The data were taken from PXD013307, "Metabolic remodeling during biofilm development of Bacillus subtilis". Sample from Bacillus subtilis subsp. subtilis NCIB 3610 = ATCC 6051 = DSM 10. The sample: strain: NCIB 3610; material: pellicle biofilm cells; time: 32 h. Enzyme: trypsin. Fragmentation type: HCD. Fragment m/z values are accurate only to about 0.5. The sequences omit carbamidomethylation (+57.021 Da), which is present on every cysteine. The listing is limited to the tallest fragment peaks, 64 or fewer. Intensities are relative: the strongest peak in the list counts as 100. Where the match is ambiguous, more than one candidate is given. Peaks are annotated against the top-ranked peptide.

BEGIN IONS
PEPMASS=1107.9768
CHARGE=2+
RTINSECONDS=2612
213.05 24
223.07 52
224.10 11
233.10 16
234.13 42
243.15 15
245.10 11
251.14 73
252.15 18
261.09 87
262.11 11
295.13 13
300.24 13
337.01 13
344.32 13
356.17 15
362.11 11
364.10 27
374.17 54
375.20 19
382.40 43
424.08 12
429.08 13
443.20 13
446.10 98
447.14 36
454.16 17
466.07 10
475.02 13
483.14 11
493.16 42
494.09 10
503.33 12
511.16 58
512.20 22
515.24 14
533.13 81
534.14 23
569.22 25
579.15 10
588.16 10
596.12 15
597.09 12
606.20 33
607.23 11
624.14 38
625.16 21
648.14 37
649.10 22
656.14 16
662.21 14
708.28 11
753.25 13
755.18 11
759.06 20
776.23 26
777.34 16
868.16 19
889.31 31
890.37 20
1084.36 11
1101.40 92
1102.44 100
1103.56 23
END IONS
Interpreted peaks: a(2) = 223.07, y(2) = 234.13, b(2) = 251.14, b(3)-H2O = 364.10, y(4)-NH3 = 429.08, y(4) = 446.10, y(4) isotope = 447.14, a(4) = 483.14, b(4)-H2O = 493.16, b(4)-H2O isotope = 494.09, b(4) = 511.16, b(4) isotope = 512.20, y(5) = 533.13, y(5) isotope = 534.14, a(5) = 596.12, b(5)-H2O = 606.20, b(5)-H2O isotope = 607.23, b(5) = 624.14, b(5) isotope = 625.16, y(6) = 648.14, b(6) = 755.18, y(7) = 776.23, y(7) isotope = 777.34, y(8) = 889.31, y(8) isotope = 890.37, y(10)-NH3 = 1084.36, y(10) = 1101.40
Call: SYMELMETEPDIQDSPDSK [99%]
Calculated monoisotopic mass: 2213.9344 Da | Precursor mass error: +2.1 ppm | Share of listed intensity explained: 55% | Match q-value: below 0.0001 | Protein match: Uncharacterized ABC transporter ATP-binding protein YwjA (ywjA, P45861) | Position in protein: 306-324 | Organism: Bacillus subtilis